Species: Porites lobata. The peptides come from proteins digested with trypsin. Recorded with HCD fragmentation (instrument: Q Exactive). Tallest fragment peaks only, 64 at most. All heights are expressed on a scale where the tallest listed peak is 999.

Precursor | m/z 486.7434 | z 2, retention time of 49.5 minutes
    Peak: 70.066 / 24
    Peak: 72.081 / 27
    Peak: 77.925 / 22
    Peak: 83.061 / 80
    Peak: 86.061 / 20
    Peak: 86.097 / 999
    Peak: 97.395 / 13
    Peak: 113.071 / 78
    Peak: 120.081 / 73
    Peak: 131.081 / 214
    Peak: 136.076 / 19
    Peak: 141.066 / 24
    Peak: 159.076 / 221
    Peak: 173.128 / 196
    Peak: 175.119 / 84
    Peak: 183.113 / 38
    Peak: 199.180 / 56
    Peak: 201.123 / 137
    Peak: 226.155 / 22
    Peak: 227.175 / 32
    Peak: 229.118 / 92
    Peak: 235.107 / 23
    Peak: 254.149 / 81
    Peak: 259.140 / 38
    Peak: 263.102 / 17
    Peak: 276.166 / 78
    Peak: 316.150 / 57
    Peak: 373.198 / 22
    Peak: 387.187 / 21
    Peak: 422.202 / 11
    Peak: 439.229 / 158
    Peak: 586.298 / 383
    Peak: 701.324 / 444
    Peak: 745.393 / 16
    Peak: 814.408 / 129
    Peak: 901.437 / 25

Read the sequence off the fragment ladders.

Converting the precursor at m/z 486.7434 (2+) to neutral mass gives 971.472 Da.

y-ion series, C-terminus onward, starting at 19.018 (water plus a proton):
y1 175.119: +156.101 = R
y2 276.166: +101.047 = T
y3 439.229: +163.063 = Y
y4 586.298: +147.069 = F
y5 701.324: +115.026 = D
y6 814.408: +113.084 = L/I
y7 901.437: +87.029 = S
From the last y ion to the intact peptide (MH+): 71.04 = A

b ladder (N-terminus first), start = proton (1.007):
b2 159.076: +158.069 = a gap that may be A + S, or G + T (this step gives no order)
b4 387.187: +228.111 = a gap that may be D + L/I, or E + V, or M + P (this step gives no order)

The peptide matched here is ASLDFYTR; its mass is calculated as 971.471 Da. These steps cannot tell L from I.

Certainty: 99%
Annotation: [(86.097, "immonium L/I"), (120.081, "immonium F"), (131.081, "a2"), (136.076, "immonium Y"), (141.066, "b2-H2O"), (159.076, "b2"), (173.128, "internal SL-CO"), (175.119, "y1"), (183.113, "internal SL-H2O"), (201.123, "internal SL"), (229.118, "internal LD"), (235.107, "internal DF-CO"), (254.149, "b3-H2O"), (259.140, "y2-NH3"), (263.102, "internal DF"), (276.166, "y2"), (316.150, "internal SLD"), (387.187, "b4"), (422.202, "y3-NH3"), (439.229, "y3"), (586.298, "y4"), (701.324, "y5"), (814.408, "y6"), (901.437, "y7")]